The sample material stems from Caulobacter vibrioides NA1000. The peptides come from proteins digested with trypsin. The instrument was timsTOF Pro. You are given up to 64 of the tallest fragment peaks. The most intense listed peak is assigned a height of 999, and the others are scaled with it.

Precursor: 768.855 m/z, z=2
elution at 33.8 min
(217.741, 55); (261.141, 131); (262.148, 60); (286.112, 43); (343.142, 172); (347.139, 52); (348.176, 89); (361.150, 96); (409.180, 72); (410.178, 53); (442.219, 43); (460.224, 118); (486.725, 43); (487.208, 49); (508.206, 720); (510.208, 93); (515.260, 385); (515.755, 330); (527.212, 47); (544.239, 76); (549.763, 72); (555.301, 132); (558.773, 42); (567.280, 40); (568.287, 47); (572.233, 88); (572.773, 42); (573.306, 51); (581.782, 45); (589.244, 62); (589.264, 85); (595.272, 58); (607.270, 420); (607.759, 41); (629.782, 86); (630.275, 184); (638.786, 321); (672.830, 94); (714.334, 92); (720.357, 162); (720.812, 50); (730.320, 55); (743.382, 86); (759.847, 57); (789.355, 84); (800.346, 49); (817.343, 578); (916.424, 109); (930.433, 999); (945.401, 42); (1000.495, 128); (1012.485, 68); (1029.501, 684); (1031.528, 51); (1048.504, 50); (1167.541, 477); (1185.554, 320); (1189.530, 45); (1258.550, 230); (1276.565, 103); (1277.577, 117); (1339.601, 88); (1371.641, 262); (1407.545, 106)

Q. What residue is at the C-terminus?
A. Residue: glutamate (E).

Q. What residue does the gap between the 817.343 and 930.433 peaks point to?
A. The step is 113.090; leucine or isoleucine (L/I) has residue mass 113.084 and matches it.

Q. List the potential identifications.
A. DKADNC[+57.0215]IIVC[+57.0215]SIE
Reliability: high
Other contenders: none found

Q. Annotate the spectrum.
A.
261.141: y2
343.142: int(C[+57.0215]SI-H2O)
347.139: int(VC[+57.0215]S)
348.176: y3
361.150: int(C[+57.0215]SI)
409.180: b7++
460.224: int(IVC[+57.0215]S)
508.206: y4
515.260: b9++
527.212: b5-NH3
544.239: b5
589.264: y5-H2O
595.272: b10++
607.270: y5
629.782: b11-H2O++
630.275: b11-NH3++
638.786: b11++
720.357: y6
759.847: precursor-H2O++
789.355: a7
817.343: b7
930.433: b8
1012.485: b9-NH3
1029.501: b9
1189.530: b10
1258.550: b11-H2O
1276.565: b11
1277.577: b11 M+1
1371.641: b12-H2O

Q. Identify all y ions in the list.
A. y2, y3, y4, y5 and y6.

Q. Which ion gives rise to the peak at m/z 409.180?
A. The peak at m/z 409.180 comes from b7++, that is, the first 7 residues (DKADNCI), charge 2+.

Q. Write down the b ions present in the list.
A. b5, b7, b8, b9, b10 and b11.

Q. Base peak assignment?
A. m/z 930.433, ion b8, the first 8 residues (DKADNCII), charge 1+.